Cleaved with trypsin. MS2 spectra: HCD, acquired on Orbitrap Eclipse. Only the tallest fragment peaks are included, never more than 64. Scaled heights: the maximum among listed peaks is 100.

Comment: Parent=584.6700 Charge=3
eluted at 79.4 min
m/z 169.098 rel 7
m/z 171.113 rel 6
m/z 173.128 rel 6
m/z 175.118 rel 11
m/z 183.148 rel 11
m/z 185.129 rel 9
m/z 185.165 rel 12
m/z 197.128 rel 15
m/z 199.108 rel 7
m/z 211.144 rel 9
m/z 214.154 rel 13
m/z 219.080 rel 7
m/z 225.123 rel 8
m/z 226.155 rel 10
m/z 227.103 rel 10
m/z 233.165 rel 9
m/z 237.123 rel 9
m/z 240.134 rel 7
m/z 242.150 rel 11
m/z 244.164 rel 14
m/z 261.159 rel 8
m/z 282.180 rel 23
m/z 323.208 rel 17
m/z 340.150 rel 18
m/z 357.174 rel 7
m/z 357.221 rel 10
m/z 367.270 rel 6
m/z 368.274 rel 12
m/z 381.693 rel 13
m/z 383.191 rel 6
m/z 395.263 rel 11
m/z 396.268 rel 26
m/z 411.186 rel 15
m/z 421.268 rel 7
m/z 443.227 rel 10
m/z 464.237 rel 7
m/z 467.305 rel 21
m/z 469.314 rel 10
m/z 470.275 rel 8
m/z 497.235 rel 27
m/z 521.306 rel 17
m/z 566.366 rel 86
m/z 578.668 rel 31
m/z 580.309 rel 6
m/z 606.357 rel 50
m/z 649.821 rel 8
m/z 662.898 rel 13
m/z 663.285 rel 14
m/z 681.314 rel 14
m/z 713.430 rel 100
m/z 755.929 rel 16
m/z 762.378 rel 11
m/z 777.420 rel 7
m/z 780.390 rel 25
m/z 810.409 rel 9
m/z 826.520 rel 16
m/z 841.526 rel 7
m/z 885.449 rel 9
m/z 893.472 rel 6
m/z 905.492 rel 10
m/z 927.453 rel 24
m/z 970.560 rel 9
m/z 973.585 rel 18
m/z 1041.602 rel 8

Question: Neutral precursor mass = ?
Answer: In daltons, 1750.988, from (m/z − 1.00728) × 3.

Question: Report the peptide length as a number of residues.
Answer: The peptide is 16 residues long.

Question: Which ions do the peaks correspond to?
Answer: 175.118 y1 | 214.154 a2 | 225.123 b2-17 | 242.150 b2 | 340.150 b3-17 | 357.174 b3 | 357.221 y6^2 | 411.186 b4-17 | 421.268 y7^2 | 521.306 y9^2 | 578.668 prec-18^3 | 580.309 b6-18 | 606.357 y11^2 | 662.898 y12^2 | 713.430 y6 | 755.929 y14^2 | 841.526 y7 | 893.472 b9-18 | 970.560 y8 | 1041.602 y9

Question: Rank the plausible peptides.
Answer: QLDALGLAEKPQLVTR, confident, 99%

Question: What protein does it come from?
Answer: Synaptojanin-1 (Synj1, A0A8C2LUM9), residues 444 to 459.